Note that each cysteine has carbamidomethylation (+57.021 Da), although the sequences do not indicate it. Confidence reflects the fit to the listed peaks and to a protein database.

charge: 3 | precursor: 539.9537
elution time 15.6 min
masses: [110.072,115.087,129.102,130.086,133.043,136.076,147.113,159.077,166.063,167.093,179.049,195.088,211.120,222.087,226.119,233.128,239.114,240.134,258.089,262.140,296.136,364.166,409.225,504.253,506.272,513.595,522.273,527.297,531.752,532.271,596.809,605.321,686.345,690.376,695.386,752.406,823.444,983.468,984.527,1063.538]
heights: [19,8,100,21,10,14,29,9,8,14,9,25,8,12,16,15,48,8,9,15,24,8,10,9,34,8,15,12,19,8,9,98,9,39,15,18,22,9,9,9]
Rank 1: THGLPQAARPQAQDK 99%
Modified residues: none
Precursor error: +0.6 ppm
Matched intensity: 66%
Measured neutral mass: 1616.839 Da
Order taken from the database: T1-H2, A7-R9, P10-Q13
Explained peaks:
* 110.072 = imm(H)
* 129.102 = y1-H2O
* 130.086 = y1-NH3
* 147.113 = y1
* 167.093 = int HG-CO
* 195.088 = int HG
* 211.120 = a2
* 226.119 = int PQ
* 239.114 = b2
* 262.140 = y2
* 296.136 = b3
* 506.272 = b5
* 596.809 = y11-NH3^2
* 605.321 = y11^2
* 686.345 = y6
* 690.376 = y13^2
* 984.527 = y9

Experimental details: Sample conditions: run type: standard. These are HCD spectra. Origin: chemical peptide synthesis.